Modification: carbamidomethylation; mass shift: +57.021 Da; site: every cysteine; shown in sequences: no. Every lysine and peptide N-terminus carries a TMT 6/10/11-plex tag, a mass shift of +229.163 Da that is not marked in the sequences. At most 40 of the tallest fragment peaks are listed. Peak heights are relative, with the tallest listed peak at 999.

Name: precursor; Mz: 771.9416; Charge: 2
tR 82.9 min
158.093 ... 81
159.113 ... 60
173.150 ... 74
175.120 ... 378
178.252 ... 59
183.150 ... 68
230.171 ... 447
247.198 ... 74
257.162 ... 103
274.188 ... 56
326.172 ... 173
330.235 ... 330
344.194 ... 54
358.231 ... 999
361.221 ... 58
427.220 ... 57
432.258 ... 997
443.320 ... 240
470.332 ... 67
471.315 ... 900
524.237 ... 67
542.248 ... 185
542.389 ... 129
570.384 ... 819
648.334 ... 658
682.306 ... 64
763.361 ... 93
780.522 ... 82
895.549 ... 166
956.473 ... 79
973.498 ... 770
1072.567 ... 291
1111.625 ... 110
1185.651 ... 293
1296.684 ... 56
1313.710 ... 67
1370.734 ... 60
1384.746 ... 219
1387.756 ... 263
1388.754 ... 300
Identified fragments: y(1)+ at 175.120 | y(2)+ at 274.188 | y(3)+ at 361.221 | y(4)+ at 432.258 | y(6)+ at 648.334 | y(7)+ at 763.361 | y(9)+ at 973.498 | y(10)+ at 1072.567 | y(11)+ at 1185.651 | b(1)+ at 358.231 | b(2)+ at 471.315 | b(3)+ at 570.384 | b(5)+ at 780.522 | b(6)+ at 895.549 | b(8)+ at 1111.625 | y(1)-NH3+ at 158.093 | y(2)-NH3+ at 257.162 | y(3)-NH3+ at 344.194 | y(9)-NH3+ at 956.473 | a(1)+ at 330.235 | a(2)+ at 443.320 | a(3)+ at 542.389 | internal PLD at 326.172 | internal PLDT at 427.220 | internal PLDTD at 542.248 | tag ion at 230.171
Candidate: QIVPLDTDASVR (confidence 99%)
Mods: only the fixed ones; Monoisotopic mass: 1541.8616 Da; Precursor mass error: +4.6 ppm; Bond coverage: 9 of 11; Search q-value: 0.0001; Species: Desulfitobacterium hafniense

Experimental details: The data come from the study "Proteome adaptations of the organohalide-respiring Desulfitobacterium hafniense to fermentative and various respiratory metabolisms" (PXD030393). Organism of origin: Desulfitobacterium hafniense DCB-2. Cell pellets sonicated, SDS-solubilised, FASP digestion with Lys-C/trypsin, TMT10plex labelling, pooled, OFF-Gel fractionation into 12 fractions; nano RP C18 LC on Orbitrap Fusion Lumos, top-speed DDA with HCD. Proteolytic enzyme: trypsin. Instrument: Orbitrap Fusion Lumos, HCD.